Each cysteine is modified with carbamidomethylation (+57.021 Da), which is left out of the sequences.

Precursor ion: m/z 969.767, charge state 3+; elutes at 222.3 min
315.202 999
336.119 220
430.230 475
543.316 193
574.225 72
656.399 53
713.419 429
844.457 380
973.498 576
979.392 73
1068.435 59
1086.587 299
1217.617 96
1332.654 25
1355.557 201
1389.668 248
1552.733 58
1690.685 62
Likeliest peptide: QGSGNFGYN(+0.98)AATGEYGDMIEMGILDPAK
Estimated confidence: doubtful, 30%
Other contenders: QGSGN(+0.98)FGYNAATGEYGDMIEMGILDPAK [doubtful, 25%]; Q(+0.98)GSGNFGYNAATGEYGDMIEMGILDPAK [doubtful, 25%]; QGSGNFGYNAATGEYGDMIEMGILDPAK with an M+1 precursor [doubtful, 5%]
Source protein: Chaperonin GroEL (groEL, Q88N55)
Annotated peaks, taking the likeliest candidate:
y3	315.20
y4	430.23
y5	543.32
y6	656.40
y7	713.42
y8	844.46
y9	973.50
y10	1086.59
y11	1217.62
y12	1332.65
y13	1389.67
y14	1552.73
b11	1068.44
b14	1355.56
b17	1690.69
b6-NH3	574.23
b10-H2O	979.39
internal GYN(+0.98)	336.12

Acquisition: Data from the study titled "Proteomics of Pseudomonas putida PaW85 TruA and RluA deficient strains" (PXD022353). Sampled organism(s): Pseudomonas putida KT2440. The sample: strain: PaW85 (KT2440 isogenic); material: whole cells; genotype: rluA deletion; medium: M9 glucose + casamino acids; time: mid-log phase. Cleavage enzyme: trypsin. Run on LTQ Orbitrap XL.